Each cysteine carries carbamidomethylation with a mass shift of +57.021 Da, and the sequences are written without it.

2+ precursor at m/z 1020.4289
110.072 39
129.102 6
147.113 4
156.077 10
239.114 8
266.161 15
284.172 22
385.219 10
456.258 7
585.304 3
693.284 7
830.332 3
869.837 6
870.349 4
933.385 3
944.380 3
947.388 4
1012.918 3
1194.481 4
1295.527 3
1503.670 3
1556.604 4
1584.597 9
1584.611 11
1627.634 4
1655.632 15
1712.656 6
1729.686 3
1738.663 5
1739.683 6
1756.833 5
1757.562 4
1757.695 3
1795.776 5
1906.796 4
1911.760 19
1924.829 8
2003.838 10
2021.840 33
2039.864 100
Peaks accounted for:
147.113  y1
284.172  y2
385.219  y3
456.258  y4
585.304  y5
1503.670  y12
1795.776  y14
1924.829  y15
693.284  b5
830.332  b6
944.380  b7
1194.481  b9
1295.527  b10
1584.597  b12
1655.632  b13
947.388  b15^2
129.102  y1-H2O
266.161  y2-H2O
1906.796  y15-H2O
1738.663  b14-H2O
1739.683  b14-NH3
869.837  b14-H2O^2
870.349  b14-NH3^2
1556.604  a12
1627.634  a13
239.114  TH internal
110.072  H immonium
Candidate peptides:
* DEYERHNSYTCEATHK 99%
Theoretical neutral mass: 2038.8439 Da | Precursor error: -0.3 ppm | Explained intensity: 50% | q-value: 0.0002

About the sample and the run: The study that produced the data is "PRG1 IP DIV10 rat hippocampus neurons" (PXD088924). Sample origin: Rattus norvegicus. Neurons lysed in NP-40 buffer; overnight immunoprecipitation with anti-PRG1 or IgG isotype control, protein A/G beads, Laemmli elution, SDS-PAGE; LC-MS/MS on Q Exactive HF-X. Sample details: material: primary hippocampal neurons, immunoprecipitate; time: 10 days in vitro. Digestion: trypsin. Instrument for these spectra: Q Exactive HF-X. These are deconvoluted peaks, so an ion of higher charge, the precursor included, can appear at its 1+ m/z.